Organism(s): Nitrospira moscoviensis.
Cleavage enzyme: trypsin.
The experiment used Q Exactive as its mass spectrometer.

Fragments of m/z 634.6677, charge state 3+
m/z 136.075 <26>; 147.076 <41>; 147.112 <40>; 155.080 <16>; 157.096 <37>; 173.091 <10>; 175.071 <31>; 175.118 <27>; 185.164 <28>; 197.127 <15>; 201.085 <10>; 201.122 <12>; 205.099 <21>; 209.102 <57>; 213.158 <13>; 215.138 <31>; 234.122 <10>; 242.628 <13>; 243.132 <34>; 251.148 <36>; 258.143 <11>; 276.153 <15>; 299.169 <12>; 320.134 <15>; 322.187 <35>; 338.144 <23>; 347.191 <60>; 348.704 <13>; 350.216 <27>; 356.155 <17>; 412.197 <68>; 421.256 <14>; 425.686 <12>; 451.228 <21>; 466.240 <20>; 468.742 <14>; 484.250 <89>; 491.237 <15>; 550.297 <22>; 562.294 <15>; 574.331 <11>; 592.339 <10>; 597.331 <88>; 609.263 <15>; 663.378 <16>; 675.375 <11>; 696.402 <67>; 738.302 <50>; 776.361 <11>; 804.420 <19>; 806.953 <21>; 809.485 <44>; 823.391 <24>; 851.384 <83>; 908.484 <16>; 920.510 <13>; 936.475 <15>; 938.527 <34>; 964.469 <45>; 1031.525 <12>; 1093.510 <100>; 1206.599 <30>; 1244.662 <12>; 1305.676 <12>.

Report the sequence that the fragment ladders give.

The precursor at m/z 634.6677 with charge 3+ has a neutral mass of 1900.981 Da.

The y ions, taken from the C-terminus, build up from water plus a proton (19.018):
y1 147.112: +128.094 = K
y2 276.153: +129.041 = E
y3 347.191: +71.038 = A
y4 484.250: +137.059 = H
y5 597.331: +113.081 = L/I
y6 696.402: +99.071 = V
y7 809.485: +113.083 = L/I
y8 938.527: +129.042 = E
Last y ion to MH+: 963.46 = an unread stretch

Take a proton (1.007) as the start and read the b series from the N-terminus:
b2 175.071: +174.064 = a gap consistent with S + S
b ion 609.263: +434.192 = an unread stretch
b ion 738.302: +129.039 = E
b ion 851.384: +113.082 = L/I
b ion 964.469: +113.085 = L/I
b ion 1093.510: +129.041 = E
b ion 1206.599: +113.089 = L/I

So far the sequence reads [174.064][434.192]ELLELVLHAEK, with masses in place of the unread parts. Each L may be isoleucine.

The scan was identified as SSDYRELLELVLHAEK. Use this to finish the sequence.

174.064: SS, 174.064 by calculation
434.192: DYR, 434.191 by calculation
Total: 1900.989 Da calculated, 1900.981 Da from the precursor.

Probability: 99%
Ion assignments: 1093.510 (b9+), 484.250 (y4+), 597.331 (y5+), 851.384 (b7+), 696.402 (y6+), 347.191 (y3+), 209.102 (HA internal), 738.302 (b6+), 964.469 (b8+), 809.485 (y7+), 147.076 (a2+), 147.112 (y1+), 251.148 (LH internal), 322.187 (LHA internal), 243.132 (EL internal), 938.527 (y8+), 175.071 (b2+), 215.138 (EL-CO internal), 1206.599 (b10+), 185.164 (LV-CO internal), 350.216 (VLH internal), 136.075 (immonium Y), 823.391 (a7+), 338.144 (HAE internal), 451.228 (LHAE internal), 806.953 (y13++), 466.240 (y4-H2O+), 936.475 (a8+), 320.134 (HAE-H2O internal), 609.263 (b5+), 562.294 (YREL internal), 276.153 (y2+), 421.256 (VLHA internal), 920.510 (y8-H2O+), 213.158 (LV internal), 348.704 (y6++), 242.628 (y4++), 299.169 (y5++), 258.143 (y2-H2O+), 574.331 (y10-NH3++), 173.091 (AE-CO internal), 201.085 (AE internal)